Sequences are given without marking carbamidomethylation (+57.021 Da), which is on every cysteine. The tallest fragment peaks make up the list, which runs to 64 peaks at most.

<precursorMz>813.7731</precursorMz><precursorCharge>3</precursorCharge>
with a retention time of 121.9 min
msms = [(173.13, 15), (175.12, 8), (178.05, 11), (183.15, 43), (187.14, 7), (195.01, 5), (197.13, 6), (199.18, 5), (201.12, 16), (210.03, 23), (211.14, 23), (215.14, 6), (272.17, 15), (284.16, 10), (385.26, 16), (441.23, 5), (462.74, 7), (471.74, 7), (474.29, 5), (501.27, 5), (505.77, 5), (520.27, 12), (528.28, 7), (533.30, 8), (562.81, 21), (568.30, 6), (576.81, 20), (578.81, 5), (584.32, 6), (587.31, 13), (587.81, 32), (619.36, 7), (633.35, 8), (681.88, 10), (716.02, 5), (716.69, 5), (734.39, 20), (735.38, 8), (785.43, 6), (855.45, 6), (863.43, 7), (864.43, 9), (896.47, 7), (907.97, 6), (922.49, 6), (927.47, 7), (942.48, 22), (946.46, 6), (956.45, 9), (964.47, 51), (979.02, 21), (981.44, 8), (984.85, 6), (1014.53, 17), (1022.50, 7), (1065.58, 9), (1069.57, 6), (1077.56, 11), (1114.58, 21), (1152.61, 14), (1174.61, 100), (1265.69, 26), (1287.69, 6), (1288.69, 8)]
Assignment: VTGNFKHASPILPITEFSDIPR [high, 99%]
Modified residues: none | Theoretical neutral mass: 2438.2958 Da | Explained intensity: 67% | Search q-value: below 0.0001 | Protein: Lamina-associated polypeptide 2, isoforms beta/gamma (TMPO, P42167) | Protein positions: 298-319 | Species: Homo sapiens | Measured neutral mass: 2438.297 Da | Order taken from the database: V1-T2, G3-A8, S18-D19
Annotation:
m/z 175.12: y1 +R
m/z 272.17: y2 +P
m/z 385.26: y3 +I
m/z 587.31: y5 +SD
m/z 734.39: y6 +F
m/z 863.43: y7 +E
m/z 964.47: y8 +T
m/z 1077.56: y9 +I
m/z 1174.61: y10 +P
m/z 587.81: y10++
m/z 1287.69: y11 +L
m/z 201.12: b2 +VT
m/z 855.45: b8
m/z 942.48: b9 +S
m/z 471.74: b9++
m/z 520.27: b10++ +P
m/z 1152.61: b11 +I
m/z 576.81: b11++
m/z 1265.69: b12 +L
m/z 633.35: b12++
m/z 681.88: b13++ +P
m/z 946.46: y8-H2O
m/z 578.81: y10-H2O++
m/z 462.74: b9-H2O++
m/z 1022.50: b10-NH3
m/z 568.30: b11-NH3++
m/z 173.13: a2
m/z 183.15: int. PI-CO
m/z 187.14: int. IT-CO
m/z 197.13: int. IT-H2O
m/z 211.14: int. PI
m/z 215.14: int. IT
m/z 1288.69: y11 M+1

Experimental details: Species in the dataset: Homo sapiens and Mus musculus. The proteins were cleaved with trypsin. Source instrument: Q Exactive.